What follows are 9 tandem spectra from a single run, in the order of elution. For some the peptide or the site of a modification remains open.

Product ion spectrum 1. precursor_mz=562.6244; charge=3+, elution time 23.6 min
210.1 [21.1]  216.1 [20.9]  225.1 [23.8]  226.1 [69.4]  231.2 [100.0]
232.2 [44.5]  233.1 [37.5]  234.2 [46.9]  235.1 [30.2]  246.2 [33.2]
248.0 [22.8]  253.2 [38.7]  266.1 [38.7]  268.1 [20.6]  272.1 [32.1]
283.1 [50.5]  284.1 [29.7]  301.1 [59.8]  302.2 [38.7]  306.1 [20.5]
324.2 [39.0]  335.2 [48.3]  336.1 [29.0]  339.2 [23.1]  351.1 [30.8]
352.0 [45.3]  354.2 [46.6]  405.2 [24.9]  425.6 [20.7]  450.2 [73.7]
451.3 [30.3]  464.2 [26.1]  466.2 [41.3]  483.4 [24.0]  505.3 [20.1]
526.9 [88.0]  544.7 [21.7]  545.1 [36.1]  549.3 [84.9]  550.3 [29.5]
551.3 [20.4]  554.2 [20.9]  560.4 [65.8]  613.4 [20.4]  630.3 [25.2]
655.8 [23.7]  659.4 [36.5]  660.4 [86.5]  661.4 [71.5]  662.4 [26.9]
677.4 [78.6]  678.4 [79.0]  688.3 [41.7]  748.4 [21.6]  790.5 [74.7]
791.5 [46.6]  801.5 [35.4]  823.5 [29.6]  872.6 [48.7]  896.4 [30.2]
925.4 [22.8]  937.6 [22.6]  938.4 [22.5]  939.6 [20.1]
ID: KHPQQ(deam)EFLQVDTSK
Confidence: doubtful, 35%
Runners-up: KHPQQEFLQVDTSK as its M+1 isotope - doubtful, 35%; KHPQ(deam)QEFLQVDTSK - doubtful, 20%
Ion assignments, taking the likeliest candidate: 216.1 -> y2-H2O; 234.2 -> y2; 246.2 -> b4(2+); 266.1 -> b2; 335.2 -> y3; 339.2 -> y6(2+); 450.2 -> y4; 451.3 -> y4 13C; 505.3 -> b8(2+); 549.3 -> y5; 550.3 -> y5 13C; 677.4 -> y6; 790.5 -> y7; 791.5 -> y7 13C; 896.4 -> b7; 937.6 -> y8

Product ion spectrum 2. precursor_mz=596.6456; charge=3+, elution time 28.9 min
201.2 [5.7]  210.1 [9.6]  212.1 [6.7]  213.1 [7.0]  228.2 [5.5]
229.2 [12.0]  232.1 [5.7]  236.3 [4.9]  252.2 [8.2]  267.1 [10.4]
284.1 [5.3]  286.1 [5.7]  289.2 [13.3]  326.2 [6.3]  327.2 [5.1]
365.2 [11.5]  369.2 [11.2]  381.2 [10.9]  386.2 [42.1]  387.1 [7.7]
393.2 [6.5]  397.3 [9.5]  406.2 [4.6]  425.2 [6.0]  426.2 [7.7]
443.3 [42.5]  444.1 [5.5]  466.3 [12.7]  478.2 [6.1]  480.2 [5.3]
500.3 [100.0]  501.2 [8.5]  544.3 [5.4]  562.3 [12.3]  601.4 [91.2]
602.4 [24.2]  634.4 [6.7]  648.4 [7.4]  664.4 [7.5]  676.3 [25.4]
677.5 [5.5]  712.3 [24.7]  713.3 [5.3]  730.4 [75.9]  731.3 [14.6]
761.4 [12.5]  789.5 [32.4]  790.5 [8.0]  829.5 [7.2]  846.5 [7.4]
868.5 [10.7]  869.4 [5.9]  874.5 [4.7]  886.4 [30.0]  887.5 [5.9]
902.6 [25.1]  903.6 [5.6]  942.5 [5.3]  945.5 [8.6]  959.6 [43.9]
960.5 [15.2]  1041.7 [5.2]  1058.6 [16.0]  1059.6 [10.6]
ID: Q(deam)VDM(ox)AARLGVSQPTVAK
Confidence: tentative, 55%
Runners-up: something else - tentative, 45%
Ion assignments: 212.1 -> b2-NH3; 229.2 -> b2; 326.2 -> b3-H2O; 386.2 -> y11(3+); 500.3 -> y10(2+); 544.3 -> b5-H2O; 562.3 -> b5; 712.3 -> y7-H2O; 713.3 -> y7-H2O 13C; 730.4 -> y7; 731.3 -> y7 13C; 761.4 -> a7; 789.5 -> b7; 790.5 -> b7 13C; 829.5 -> y8; 886.4 -> y9; 887.5 -> y9 13C; 902.6 -> b8; 903.6 -> b8 13C; 942.5 -> b9-NH3; 959.6 -> b9; 960.5 -> b9 13C; 1058.6 -> b10; 1059.6 -> b10 13C

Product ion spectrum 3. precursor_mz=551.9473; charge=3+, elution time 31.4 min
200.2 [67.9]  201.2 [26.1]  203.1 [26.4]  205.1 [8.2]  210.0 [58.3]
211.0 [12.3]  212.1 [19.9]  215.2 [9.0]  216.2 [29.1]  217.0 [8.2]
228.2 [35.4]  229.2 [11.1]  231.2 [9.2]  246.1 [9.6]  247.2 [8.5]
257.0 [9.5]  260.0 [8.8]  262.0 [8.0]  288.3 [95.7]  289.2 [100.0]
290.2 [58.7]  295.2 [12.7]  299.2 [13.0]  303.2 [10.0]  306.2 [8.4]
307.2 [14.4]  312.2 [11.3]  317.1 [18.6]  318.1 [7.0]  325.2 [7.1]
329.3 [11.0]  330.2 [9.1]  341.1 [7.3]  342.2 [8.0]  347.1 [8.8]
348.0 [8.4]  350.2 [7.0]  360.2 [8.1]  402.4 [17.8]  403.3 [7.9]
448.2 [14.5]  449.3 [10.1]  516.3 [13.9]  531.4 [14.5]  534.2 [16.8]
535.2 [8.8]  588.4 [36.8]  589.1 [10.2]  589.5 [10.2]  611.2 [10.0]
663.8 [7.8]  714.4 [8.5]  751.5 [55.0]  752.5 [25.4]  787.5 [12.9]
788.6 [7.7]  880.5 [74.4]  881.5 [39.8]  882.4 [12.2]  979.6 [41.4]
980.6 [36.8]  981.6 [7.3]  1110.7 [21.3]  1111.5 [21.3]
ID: NLTSQMVEYGQ(deam)VKR
Confidence: confident, 98%
Molecular formula: C70H116N20O24S | Calculated monoisotopic mass: 1652.8192 Da | Intensity explained: 36%
Ion assignments: 200.2 -> a2; 228.2 -> b2; 303.2 -> y2; 312.2 -> b3-NH3; 329.3 -> b3; 402.4 -> y3; 516.3 -> a5; 531.4 -> y4; 588.4 -> y5; 663.8 -> y11(2+); 751.5 -> y6; 752.5 -> y6 13C; 880.5 -> y7; 881.5 -> y7 13C; 979.6 -> y8; 1110.7 -> y9

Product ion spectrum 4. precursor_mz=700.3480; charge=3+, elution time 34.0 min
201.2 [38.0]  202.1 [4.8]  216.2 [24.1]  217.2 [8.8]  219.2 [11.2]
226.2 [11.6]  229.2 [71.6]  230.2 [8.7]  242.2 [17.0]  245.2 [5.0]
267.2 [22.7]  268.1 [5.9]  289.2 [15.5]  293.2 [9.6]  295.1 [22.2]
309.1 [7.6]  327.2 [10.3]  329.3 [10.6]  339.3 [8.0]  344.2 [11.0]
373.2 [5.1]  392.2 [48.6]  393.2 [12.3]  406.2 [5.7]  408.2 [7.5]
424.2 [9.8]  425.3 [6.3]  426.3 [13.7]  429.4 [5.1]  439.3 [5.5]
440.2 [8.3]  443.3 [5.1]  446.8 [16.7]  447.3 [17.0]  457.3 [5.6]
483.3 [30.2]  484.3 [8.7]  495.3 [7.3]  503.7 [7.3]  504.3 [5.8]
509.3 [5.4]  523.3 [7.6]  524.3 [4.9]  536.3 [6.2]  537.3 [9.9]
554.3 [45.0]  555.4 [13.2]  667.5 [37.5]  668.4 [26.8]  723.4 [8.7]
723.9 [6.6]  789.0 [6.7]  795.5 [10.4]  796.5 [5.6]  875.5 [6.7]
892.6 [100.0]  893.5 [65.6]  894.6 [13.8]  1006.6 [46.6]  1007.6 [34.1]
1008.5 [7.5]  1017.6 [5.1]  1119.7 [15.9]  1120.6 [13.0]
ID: VEYMLQSQIN(deam)PQLAGHGGR
Confidence: tentative, 55%
Runners-up: VEYMLQSQINPQ(deam)LAGHGGR - doubtful, 25%; VEYMLQSQ(deam)INPQLAGHGGR - doubtful, 15%
The site of the modification is ambiguous.
Ion assignments, taking the likeliest candidate: 201.2 -> a2; 229.2 -> b2; 242.2 -> y5(2+); 289.2 -> y3; 392.2 -> b3; 393.2 -> b3 13C; 408.2 -> y4-H2O; 426.3 -> y4; 446.8 -> y9(2+); 483.3 -> y5; 484.3 -> y5 13C; 504.3 -> y10(2+); 523.3 -> b4; 536.3 -> y6-H2O; 537.3 -> y6-NH3; 554.3 -> y6; 555.4 -> y6 13C; 667.5 -> y7; 723.4 -> y14-H2O(2+); 789.0 -> y15(2+); 795.5 -> y8; 796.5 -> y8 13C; 875.5 -> y9-NH3; 892.6 -> y9; 893.5 -> y9 13C

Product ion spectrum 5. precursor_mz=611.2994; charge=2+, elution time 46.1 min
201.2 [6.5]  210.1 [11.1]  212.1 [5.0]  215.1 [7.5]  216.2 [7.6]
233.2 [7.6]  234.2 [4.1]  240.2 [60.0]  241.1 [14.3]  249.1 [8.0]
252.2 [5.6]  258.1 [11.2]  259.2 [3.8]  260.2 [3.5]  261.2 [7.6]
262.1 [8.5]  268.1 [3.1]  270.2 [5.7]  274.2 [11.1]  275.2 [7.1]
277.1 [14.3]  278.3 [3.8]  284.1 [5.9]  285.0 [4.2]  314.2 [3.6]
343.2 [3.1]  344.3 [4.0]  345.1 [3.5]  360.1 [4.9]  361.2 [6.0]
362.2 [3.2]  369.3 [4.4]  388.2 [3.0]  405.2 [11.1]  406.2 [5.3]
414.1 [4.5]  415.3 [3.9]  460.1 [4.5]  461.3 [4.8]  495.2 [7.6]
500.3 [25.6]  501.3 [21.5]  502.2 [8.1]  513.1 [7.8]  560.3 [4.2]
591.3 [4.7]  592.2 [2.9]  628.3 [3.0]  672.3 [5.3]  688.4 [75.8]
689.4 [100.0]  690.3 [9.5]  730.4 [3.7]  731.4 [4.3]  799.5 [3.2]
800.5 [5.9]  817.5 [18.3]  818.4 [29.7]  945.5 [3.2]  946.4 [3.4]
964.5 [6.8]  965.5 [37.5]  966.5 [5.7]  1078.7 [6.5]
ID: no confident match

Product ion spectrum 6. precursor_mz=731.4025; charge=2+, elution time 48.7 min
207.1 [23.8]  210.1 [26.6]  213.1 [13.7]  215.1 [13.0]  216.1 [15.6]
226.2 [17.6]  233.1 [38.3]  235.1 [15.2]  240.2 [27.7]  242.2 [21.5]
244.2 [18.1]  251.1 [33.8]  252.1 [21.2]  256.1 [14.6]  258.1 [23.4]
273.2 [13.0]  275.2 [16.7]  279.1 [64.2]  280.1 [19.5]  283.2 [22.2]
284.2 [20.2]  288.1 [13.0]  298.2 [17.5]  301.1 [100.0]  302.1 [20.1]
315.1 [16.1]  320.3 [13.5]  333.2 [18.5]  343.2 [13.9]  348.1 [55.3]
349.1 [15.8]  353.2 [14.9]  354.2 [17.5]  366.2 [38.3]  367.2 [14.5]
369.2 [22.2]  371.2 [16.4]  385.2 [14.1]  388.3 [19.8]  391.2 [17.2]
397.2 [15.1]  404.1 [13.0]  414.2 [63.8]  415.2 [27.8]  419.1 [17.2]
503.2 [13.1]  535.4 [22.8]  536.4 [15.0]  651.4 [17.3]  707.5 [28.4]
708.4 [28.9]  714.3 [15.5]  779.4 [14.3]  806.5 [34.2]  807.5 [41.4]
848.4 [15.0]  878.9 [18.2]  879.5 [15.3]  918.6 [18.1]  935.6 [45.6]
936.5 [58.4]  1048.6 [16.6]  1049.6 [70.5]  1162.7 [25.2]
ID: (carb)-EQLLEVGDFLKK
Confidence: leaning, 80%
Runners-up: something else - doubtful, 20%
Ion assignments: 273.2 -> a2; 275.2 -> y2; 283.2 -> b2-H2O; 301.1 -> b2; 354.2 -> y6(2+); 388.3 -> y3; 397.2 -> b3-NH3; 414.2 -> b3; 535.4 -> y4; 707.5 -> y6; 806.5 -> y7; 935.6 -> y8; 1048.6 -> y9

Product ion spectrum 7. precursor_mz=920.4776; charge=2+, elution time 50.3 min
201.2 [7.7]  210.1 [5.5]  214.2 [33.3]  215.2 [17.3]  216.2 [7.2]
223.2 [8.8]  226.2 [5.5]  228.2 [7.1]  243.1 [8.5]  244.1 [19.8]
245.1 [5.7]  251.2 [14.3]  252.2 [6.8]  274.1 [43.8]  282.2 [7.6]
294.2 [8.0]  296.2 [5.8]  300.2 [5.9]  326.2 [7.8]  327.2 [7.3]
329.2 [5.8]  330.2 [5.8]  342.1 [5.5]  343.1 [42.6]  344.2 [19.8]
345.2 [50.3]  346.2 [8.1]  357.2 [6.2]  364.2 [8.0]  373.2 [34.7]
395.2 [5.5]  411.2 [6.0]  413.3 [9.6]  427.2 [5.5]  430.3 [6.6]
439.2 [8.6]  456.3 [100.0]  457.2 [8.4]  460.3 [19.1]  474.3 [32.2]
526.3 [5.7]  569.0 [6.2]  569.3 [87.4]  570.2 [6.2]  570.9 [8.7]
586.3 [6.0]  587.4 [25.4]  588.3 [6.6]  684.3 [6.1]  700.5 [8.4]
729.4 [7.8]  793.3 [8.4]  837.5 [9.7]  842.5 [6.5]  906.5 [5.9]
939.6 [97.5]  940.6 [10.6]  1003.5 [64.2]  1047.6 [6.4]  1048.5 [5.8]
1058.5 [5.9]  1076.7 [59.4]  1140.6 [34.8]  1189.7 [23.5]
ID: (carb)-MVVTLIHPIAM(ox)DDGLR
Confidence: fairly confident, 85%
Runners-up: something else - doubtful, 15%
Molecular formula: C79H134N22O24S2 | Calculated monoisotopic mass: 1838.9383 Da | Intensity explained: 49%
Ion assignments: 274.1 -> b2; 345.2 -> y3 or a3; 373.2 -> b3; 456.3 -> b4-H2O; 457.2 -> b4-H2O 13C; 460.3 -> y4; 474.3 -> b4; 569.3 -> b5-H2O; 570.2 -> b5-H2O 13C; 570.9 -> y10(2+); 587.4 -> b5; 588.3 -> b5 13C; 700.5 -> b6; 793.3 -> y7; 837.5 -> b7; 906.5 -> y8; 1003.5 -> y9; 1047.6 -> b9; 1140.6 -> y10

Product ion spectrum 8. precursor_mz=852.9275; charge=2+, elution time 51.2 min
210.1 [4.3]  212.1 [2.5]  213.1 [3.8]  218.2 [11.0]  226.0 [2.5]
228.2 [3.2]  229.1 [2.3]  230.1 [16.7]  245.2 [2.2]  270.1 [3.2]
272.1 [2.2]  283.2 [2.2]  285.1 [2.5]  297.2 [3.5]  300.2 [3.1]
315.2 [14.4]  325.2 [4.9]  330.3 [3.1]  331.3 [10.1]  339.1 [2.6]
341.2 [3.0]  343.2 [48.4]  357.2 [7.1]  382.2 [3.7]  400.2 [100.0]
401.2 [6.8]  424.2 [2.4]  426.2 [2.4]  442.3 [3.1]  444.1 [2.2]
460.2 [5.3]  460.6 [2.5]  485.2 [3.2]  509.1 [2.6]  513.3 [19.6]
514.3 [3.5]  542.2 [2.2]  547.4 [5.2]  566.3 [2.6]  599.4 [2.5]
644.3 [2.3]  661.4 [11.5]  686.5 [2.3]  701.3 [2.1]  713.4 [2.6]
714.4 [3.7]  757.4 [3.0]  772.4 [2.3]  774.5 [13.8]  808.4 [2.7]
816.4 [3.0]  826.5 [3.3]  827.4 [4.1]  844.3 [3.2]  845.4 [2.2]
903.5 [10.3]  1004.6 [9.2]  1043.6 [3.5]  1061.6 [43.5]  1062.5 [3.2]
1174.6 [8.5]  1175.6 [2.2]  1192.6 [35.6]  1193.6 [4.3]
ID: (carb)-GELGIMGTELNSELAK
Confidence: fairly confident, 90%
Molecular formula: C71H121N19O27S | Calculated monoisotopic mass: 1703.8400 Da | Intensity explained: 79%
Ion assignments: 212.1 -> b2-H2O; 218.2 -> y2; 230.1 -> b2; 315.2 -> a3; 325.2 -> b3-H2O; 331.3 -> y3; 343.2 -> b3; 382.2 -> b4-H2O; 400.2 -> b4; 401.2 -> b4 13C; 442.3 -> y4-H2O; 460.2 -> y4; 513.3 -> b5; 514.3 -> b5 13C; 547.4 -> y5; 644.3 -> b6; 661.4 -> y6; 701.3 -> b7; 757.4 -> y7-NH3; 774.5 -> y7; 903.5 -> y8; 1004.6 -> y9; 1043.6 -> y10-H2O; 1061.6 -> y10; 1062.5 -> y10 13C; 1174.6 -> y11-H2O; 1192.6 -> y11; 1193.6 -> y11 13C

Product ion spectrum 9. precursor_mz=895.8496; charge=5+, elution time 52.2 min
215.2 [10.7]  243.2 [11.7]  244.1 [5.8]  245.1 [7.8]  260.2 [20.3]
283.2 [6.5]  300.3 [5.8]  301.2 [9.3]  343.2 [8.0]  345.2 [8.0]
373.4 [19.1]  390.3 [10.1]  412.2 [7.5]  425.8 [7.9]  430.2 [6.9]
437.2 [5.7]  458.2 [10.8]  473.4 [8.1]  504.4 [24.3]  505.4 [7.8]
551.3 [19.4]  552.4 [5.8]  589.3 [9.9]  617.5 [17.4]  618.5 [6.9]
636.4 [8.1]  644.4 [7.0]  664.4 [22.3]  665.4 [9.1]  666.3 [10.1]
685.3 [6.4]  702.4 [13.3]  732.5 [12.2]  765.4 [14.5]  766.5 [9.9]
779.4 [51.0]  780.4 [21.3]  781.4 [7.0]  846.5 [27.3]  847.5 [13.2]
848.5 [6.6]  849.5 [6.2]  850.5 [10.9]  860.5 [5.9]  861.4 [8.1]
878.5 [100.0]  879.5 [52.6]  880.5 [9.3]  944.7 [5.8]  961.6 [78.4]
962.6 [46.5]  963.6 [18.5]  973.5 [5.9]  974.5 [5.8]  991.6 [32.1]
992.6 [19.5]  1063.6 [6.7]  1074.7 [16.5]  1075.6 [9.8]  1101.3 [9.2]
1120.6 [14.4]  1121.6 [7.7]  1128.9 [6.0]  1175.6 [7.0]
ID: AYDTASAERRLSGTPISFILLLSYTSSC(cam)VNPIIYC(cam)FM(ox)NK
Confidence: doubtful, 30%
Runners-up: DM(ox)MIEILTDEEGHIDWLETELDLIAKIGLQNYLQSQIK as its M+1 isotope - doubtful, 5%; something else - leaning, 65%
More than one sequence is compatible with the scan.
Ion assignments, taking the likeliest candidate: 243.2 -> y2-H2O; 390.3 -> y3-H2O; 860.5 -> y6-H2O; 878.5 -> y6; 879.5 -> y6 13C; 973.5 -> y7-H2O; 991.6 -> y7; 992.6 -> y7 13C

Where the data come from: Proteolysis was carried out with trypsin. Method used for fragmentation: HCD. Fragments were measured at unit resolution, so match them within 0.5 m/z.